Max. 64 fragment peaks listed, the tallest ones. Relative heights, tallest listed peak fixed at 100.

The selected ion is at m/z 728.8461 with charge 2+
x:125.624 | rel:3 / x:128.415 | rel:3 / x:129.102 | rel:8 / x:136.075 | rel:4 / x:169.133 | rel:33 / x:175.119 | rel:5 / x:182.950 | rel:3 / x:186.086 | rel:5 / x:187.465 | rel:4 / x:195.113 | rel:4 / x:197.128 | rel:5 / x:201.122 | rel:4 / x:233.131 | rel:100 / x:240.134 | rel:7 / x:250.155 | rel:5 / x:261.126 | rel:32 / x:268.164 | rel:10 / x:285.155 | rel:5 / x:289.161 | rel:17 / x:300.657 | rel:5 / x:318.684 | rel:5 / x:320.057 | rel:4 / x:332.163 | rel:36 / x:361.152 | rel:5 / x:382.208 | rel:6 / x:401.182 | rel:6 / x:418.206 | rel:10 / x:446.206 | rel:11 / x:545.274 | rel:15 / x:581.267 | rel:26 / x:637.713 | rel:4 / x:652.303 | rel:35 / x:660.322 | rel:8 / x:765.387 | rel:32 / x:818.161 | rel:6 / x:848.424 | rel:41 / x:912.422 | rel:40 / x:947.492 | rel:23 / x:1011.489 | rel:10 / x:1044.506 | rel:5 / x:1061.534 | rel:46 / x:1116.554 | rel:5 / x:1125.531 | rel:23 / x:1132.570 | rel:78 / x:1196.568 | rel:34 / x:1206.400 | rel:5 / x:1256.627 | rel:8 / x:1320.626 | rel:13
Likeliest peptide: M(+15.99)IANVM(+15.99)LAYENR
Conf.: very strong, 99%
Calculated mass: 1455.6850 Da | Precursor mass error: -5.1 ppm | Explained intensity: 82% | Backbone bonds with an ion: 10 of 11 | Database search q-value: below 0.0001 | Source protein: PgPepO oligopeptidase peptidase family M13 (Fjoh_0959, A5FLC8) | Residues: 397-408 | Taxon: Flavobacterium johnsoniae
Ion assignments:
| m/z | ion |
|---|---|
| 175.12 | y(1) |
| 289.16 | y(2) |
| 418.21 | y(3) |
| 581.27 | y(4) |
| 652.30 | y(5) |
| 765.39 | y(6) |
| 912.42 | y(7) |
| 1011.49 | y(8) |
| 1125.53 | y(9) |
| 1196.57 | y(10) |
| 261.13 | b(2) |
| 332.16 | b(3) |
| 446.21 | b(4) |
| 545.27 | b(5) |
| 848.42 | y(7)-CH4SO |
| 947.49 | y(8)-CH4SO |
| 1061.53 | y(9)-CH4SO |
| 1132.57 | y(10)-CH4SO |
| 197.13 | b(2)-CH4SO |
| 268.16 | b(3)-CH4SO |
| 382.21 | b(4)-CH4SO |
| 233.13 | a(2) |
| 186.09 | int. AN |
| 285.16 | int. ANV |
| 361.15 | int. NVM(+15.99) |
| 136.08 | Y immonium |

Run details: The sample originates from Flavobacterium johnsoniae UW101. Cells fractionated into membrane, soluble and culture fluid; SDS-PAGE, 12 gel bands excised, in-gel trypsin digestion; label-free LC-MS/MS on Orbitrap Fusion Lumos. Sample conditions: strain: UW101; extract: SDS-PAGE gel bands, trypsin digest. The protein sample was treated with trypsin for digestion. Acquisition was done on Orbitrap Fusion Lumos.